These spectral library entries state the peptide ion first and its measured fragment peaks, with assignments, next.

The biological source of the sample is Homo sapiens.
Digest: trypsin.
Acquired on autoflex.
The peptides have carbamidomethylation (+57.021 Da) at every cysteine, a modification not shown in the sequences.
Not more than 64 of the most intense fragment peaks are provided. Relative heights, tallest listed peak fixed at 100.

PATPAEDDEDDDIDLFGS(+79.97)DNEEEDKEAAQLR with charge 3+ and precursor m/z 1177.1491
270.142: 18 b3
408.234: 8 y7 2+
465.751: 8 y8 2+
567.275: 30 b6
637.227: 6
682.297: 21 b7
687.375: 12 y6
716.334: 29 y12 2+
756.325: 5
772.256: 5
773.840: 8
773.857: 9 y13 2+
797.329: 12 b8
815.471: 11 y7
857.849: 9
858.349: 10
885.854: 10 y15 2+
891.375: 6
926.363: 7 b9
959.385: 17 y16 2+
959.900: 12
967.452: 8
977.957: 5
1015.936: 21 y17 2+
1024.484: 7
1054.771: 8
1055.780: 14
1064.960: 5
1073.947: 14
1087.439: 27
1087.768: 69
1088.796: 5
1115.789: 8
1121.123: 5
1121.445: 51
1122.521: 6
1130.142: 5
1138.475: 12
1138.514: 9 y20-H3PO4 2+
1144.483: 100 p-H3PO4 3+
1144.777: 5
1145.524: 6
1149.143: 5
1151.507: 5
1156.803: 5
1171.139: 27 p-H2O 3+
1171.473: 86 p-NH3 3+
1179.007: 19 y20-NH3 2+
1179.064: 5
1179.216: 7
1180.221: 8
1180.380: 17
1180.659: 6
1182.057: 7
1183.042: 5
1187.998: 8
1231.422: 5
1250.835: 5
1271.439: 7 b12
1482.567: 7
1583.158: 8
1614.145: 5
1631.155: 14
1631.682: 8
Estimated confidence: 0.99

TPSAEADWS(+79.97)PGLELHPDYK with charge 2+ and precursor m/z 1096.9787
310.174: 10 y2
385.166: 6
424.183: 5
426.205: 7
426.262: 6
456.208: 10 internal PSAEA
458.216: 4
458.234: 7
472.277: 5
486.219: 17 b5
504.246: 4 y4-H2O
507.251: 6
522.254: 94 y4
524.255: 5
529.257: 11 a6
539.229: 4
539.250: 6 b6-H2O
557.256: 13 b6
610.316: 5
626.277: 4
628.253: 6
629.240: 4
641.303: 8 y5-H2O
647.351: 11 internal PGLELH
654.274: 8 b7-H2O
659.310: 28 y5
660.300: 4
662.322: 6
672.281: 55 b7
729.278: 5
729.300: 5
755.331: 5
758.322: 6
768.331: 4
772.397: 15 y6
858.348: 7 b8
861.379: 6
863.364: 7
893.902: 6
901.438: 27 y7
903.443: 11
927.377: 40 b9-H3PO4
932.950: 5
948.935: 11 y17-H3PO4 2+
949.450: 6
983.955: 13
984.941: 5
997.463: 5 y18-H3PO4 2+
997.926: 13 y17 2+
997.966: 19
1025.344: 5 b9
1027.480: 4
1038.978: 8
1039.984: 13
1046.451: 6 y18 2+
1047.986: 100 p-H3PO4 2+
1056.992: 7
1060.507: 5
1074.962: 7
1087.971: 17 p-H2O 2+
1150.605: 6
1152.589: 4
1168.599: 36 y10
1335.600: 5 y11
Estimated confidence: 0.99